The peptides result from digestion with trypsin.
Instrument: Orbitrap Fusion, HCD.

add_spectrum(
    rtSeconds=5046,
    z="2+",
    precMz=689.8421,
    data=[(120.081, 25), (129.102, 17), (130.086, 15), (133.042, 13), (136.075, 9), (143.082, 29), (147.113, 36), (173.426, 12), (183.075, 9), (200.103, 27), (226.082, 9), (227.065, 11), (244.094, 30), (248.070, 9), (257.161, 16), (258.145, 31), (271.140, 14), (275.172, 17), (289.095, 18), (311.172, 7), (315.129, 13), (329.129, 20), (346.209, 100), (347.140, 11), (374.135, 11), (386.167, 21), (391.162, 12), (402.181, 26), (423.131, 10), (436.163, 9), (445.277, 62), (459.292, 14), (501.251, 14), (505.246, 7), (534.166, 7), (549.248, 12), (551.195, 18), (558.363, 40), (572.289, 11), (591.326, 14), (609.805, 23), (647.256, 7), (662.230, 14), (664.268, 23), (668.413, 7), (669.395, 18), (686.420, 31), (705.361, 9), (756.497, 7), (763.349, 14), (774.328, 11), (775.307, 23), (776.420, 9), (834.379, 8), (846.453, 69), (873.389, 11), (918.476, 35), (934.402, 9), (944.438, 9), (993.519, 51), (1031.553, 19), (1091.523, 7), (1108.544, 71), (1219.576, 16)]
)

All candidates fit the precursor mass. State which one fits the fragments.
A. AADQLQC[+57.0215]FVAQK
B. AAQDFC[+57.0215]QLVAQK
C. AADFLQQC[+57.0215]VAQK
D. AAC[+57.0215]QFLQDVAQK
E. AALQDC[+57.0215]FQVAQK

The answer is B.

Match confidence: 0.99
Identified fragments: 120.081 (imm. F), 129.102 (y1-H2O), 130.086 (y1-NH3), 133.042 (imm. C(cam)), 143.082 (b2), 147.113 (y1), 200.103 (internal AQ), 244.094 (internal QD), 257.161 (y2-H2O), 258.145 (y2-NH3), 271.140 (b3), 275.172 (y2), 289.095 (internal C[+57.0215]Q), 315.129 (internal AQD), 346.209 (y3), 386.167 (b4), 391.162 (internal QDF), 402.181 (internal C[+57.0215]QL), 423.131 (internal DFC[+57.0215]), 436.163 (internal FC[+57.0215]Q), 445.277 (y4), 501.251 (internal C[+57.0215]QLV), 549.248 (internal FC[+57.0215]QL), 551.195 (internal QDFC[+57.0215]), 558.363 (y5), 609.805 (y10-H2O++), 669.395 (y6-NH3), 686.420 (y6), 846.453 (y7), 934.402 (b8), 993.519 (y8), 1091.523 (y9-NH3), 1108.544 (y9), 1219.576 (y10-NH3)